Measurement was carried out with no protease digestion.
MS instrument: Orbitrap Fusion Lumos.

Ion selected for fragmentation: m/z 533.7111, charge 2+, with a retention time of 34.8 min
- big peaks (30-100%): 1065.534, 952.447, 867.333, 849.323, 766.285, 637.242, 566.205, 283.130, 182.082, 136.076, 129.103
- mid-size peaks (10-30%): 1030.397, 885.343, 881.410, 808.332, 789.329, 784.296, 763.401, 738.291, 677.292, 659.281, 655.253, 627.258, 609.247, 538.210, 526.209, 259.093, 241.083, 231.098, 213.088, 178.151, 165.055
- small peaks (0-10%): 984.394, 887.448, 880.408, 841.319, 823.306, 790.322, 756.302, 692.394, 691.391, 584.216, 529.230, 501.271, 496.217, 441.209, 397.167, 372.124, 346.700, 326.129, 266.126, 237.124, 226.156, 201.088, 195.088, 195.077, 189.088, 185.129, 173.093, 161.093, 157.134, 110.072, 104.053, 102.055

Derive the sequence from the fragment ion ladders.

The precursor's neutral mass is 1065.408 Da, given m/z 533.7111 and charge 2+.

y series, C-terminal end first, starting from the mass of water plus a proton (19.018):
y1 182.082: +163.064 = Y
y2 283.130: +101.048 = T
y 677.292: +394.162 = a gap (residues unknown)
y 808.332: +131.040 = M
Subtracting the last y ion from MH+: 258.08 = perhaps E + E

b fragments, read from the N-terminus, starting with one proton (1.007):
b2 259.093: +258.086 = perhaps E + E
b 584.216: +325.123 = a gap (residues unknown)
b 655.253: +71.037 = A
b 784.296: +129.043 = E
b 885.343: +101.047 = T
Gap from the last b ion to MH+ - H2O: 163.06 = Y

b 584.216 plus y 677.292 differs from the neutral mass plus two protons by 194.09 = a gap that fits G + H, or P + P (order open)

What the steps support is <258.086>M<194.09>AETY; they leave the rest open.

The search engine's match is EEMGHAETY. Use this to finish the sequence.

- EE: calculated 258.085, observed 258.086
- GH: calculated 194.080, observed 194.09
Peptide mass: 1065.407 Da (calculated).

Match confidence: 99%
Explained peaks:
y1 +Y: 182.08
y2 +T: 283.13
y6: 677.29
y7 +M: 808.33
b2 +EE: 259.09
b5 +MGH: 584.22
b6 +A: 655.25
b7 +E: 784.30
b8 +T: 885.34
y6-18: 659.28
y7-18: 790.32
b2-18: 241.08
b3-18: 372.12
b5-18: 566.21
b6-18: 637.24
b7-18: 766.29
b8-18: 867.33
a1: 102.06
a2: 231.10
a6: 627.26
a7: 756.30
AE-28 internal: 173.09
GH internal: 195.09
AE internal: 201.09
GHA internal: 266.13
MGH internal: 326.13
MGHA internal: 397.17
immonium M: 104.05
immonium H: 110.07
immonium Y: 136.08